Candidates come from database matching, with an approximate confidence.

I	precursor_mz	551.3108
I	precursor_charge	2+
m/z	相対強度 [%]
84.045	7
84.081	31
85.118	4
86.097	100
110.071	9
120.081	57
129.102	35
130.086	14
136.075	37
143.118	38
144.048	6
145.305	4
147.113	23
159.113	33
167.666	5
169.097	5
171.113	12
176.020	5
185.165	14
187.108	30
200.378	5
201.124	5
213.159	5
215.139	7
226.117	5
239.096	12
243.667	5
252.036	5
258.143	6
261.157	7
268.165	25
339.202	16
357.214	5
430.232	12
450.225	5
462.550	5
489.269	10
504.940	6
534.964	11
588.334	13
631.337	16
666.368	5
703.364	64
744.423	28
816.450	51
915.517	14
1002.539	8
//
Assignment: VSVIDVS[Formyl]NIK
ID confidence: high
Calculated mass: 1100.6077 Da | Precursor mass error: -0.6 ppm | Protein: Exopolyphosphatase (BKM63_10450, A0A1J7BTM3) | Measured neutral mass: 1100.607 Da | Order not shown by the fragments: S7-I9
What each peak is:
y1: 147.113
y4: 489.269
y5: 588.334
y6: 703.364
y7: 816.450
y8: 915.517
y9: 1002.539
b2: 187.108
y1-H2O: 129.102
y1-NH3: 130.086
y3-NH3: 357.214
b2-H2O: 169.097
b3-H2O: 268.165
a2: 159.113
VI-CO internal: 185.165
VI internal: 213.159
imm(K-NH3): 84.081
imm(L/I): 86.097

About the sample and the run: The sample analysed here came from Flavobacterium johnsoniae. Experimental condition: strain: CJ1827 (streptomycin-resistant derivative of ATCC 17061); material: cell lysate; medium: Casitone Yeast Extract (CYE); extract: anti-GFP co-immunoprecipitation after DSSO cross-linking. The protease used was trypsin. Mass spectrometer used: Q Exactive Plus. Fragment m/z values are singly charged equivalents where a charge could be assigned, and as recorded otherwise.